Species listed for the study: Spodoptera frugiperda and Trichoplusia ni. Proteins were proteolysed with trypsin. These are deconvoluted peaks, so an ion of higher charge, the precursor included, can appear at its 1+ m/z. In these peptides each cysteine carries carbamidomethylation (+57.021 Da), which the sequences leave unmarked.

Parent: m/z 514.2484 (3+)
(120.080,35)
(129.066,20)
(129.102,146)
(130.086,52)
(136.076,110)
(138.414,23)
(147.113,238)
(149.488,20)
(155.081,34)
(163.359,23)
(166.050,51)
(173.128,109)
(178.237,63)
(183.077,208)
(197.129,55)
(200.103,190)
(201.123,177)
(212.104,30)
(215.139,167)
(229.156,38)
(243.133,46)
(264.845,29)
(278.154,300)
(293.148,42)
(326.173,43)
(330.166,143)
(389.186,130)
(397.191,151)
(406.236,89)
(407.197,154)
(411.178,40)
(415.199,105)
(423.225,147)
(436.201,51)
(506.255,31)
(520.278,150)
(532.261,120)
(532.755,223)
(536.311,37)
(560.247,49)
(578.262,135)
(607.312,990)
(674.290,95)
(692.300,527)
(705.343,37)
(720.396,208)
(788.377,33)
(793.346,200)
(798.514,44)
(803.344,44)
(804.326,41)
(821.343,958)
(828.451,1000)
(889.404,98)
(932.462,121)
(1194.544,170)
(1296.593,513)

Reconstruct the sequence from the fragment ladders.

Precursor (3+) at m/z 514.2484: neutral mass 1539.723 Da.

y series | from C-terminus | start H2O + H+ (19.018):
y1 147.113: +128.095 = K
y2 278.154: +131.041 = M
y3 407.197: +129.043 = E
y4 520.278: +113.081 = L/I
y5 607.312: +87.034 = S
y6 720.396: +113.084 = L/I
What is left from the last y ion to MH+: 820.33 = a stretch of undetermined residues

Reading from the N-terminal end, the b series starts at a proton (1.007):
b ion 415.199: +414.192 = a stretch of undetermined residues
b ion 578.262: +163.063 = Y
b ion 692.300: +114.038 = N
b ion 821.343: +129.043 = E

Partial sequence: [gap 414.192]YNELSLEMK. Read L as L or I.

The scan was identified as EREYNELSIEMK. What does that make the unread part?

Gap 414.192 -> ERE (414.186)
Its calculated mass is 1539.724 Da, and the precursor gives 1539.723.

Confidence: 99%
Peak identities:
- y1-H2O, 129.102
- y1-NH3, 130.086
- imm(Y), 136.076
- y1, 147.113
- internal-LS-CO, 173.128
- internal-LS, 201.123
- internal-EL-CO, 215.139
- internal-EL, 243.133
- y2, 278.154
- internal-ELS, 330.166
- y3-H2O, 389.186
- y3, 407.197
- b6(2+), 411.178
- b3, 415.199
- y4, 520.278
- b4-H2O, 560.247
- b4, 578.262
- y5, 607.312
- b5-H2O, 674.290
- b5, 692.300
- y6, 720.396
- a6, 793.346
- b6, 821.343